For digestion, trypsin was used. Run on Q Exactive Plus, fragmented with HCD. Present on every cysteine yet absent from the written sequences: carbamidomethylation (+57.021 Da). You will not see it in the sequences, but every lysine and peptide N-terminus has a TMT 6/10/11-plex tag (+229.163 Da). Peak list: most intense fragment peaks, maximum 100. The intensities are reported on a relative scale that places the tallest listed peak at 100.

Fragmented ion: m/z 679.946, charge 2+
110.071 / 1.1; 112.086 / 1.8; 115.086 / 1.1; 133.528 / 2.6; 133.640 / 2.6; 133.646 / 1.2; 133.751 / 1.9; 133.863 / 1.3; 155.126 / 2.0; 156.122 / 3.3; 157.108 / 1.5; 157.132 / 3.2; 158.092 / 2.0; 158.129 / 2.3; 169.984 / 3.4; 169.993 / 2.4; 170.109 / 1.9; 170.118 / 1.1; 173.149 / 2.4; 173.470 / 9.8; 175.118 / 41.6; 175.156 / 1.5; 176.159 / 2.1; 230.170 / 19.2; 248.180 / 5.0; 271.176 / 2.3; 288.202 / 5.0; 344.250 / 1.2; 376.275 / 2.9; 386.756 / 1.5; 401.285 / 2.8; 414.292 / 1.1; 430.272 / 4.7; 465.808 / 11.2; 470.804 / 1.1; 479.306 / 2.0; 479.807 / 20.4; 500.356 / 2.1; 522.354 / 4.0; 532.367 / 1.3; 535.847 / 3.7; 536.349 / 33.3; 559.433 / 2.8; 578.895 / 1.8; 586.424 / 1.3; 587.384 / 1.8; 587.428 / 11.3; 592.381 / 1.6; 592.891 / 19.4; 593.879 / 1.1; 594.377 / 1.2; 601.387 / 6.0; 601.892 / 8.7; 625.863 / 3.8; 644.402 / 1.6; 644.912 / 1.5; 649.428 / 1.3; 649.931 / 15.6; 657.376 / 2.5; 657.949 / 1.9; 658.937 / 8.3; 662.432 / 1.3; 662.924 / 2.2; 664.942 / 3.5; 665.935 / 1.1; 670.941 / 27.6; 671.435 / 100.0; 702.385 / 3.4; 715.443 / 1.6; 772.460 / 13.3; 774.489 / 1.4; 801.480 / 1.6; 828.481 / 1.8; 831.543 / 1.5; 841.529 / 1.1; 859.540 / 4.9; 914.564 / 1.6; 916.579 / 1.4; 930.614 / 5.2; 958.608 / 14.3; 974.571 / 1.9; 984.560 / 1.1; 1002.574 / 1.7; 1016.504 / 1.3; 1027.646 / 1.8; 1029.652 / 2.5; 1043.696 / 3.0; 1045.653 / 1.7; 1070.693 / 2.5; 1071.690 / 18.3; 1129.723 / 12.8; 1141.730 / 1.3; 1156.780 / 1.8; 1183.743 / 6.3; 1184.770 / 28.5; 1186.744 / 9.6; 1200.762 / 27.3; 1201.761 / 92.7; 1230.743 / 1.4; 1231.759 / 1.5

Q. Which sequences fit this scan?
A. KGQSVILR
Certainty: 0.99

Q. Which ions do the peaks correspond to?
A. {"112.086": "imm(R-NH3)", "157.108": "y1-H2O", "158.092": "y1-NH3", "175.118": "y1", "230.170": "cleaved tag", "271.176": "y2-NH3", "288.202": "y2", "401.285": "y3", "430.272": "b4^2", "470.804": "b5-H2O^2", "479.807": "b5^2", "500.356": "y4", "536.349": "b6^2", "559.433": "a1", "587.384": "y5", "587.428": "b1", "592.891": "b7^2", "670.941": "precursor-H2O^2", "671.435": "precursor-NH3^2", "715.443": "y6", "772.460": "y7", "831.543": "a4", "841.529": "b4-H2O", "859.540": "b4", "930.614": "a5", "958.608": "b5", "1043.696": "a6", "1071.690": "b6", "1156.780": "a7", "1184.770": "b7"}

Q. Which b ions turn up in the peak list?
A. b1, b4, b5, b6 and b7.

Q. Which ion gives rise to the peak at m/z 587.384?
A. mz=587.384; ion=y5; description=the last 5 residues (SVILR), charge 1+

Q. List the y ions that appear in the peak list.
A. y1, y2, y3, y4, y5, y6 and y7.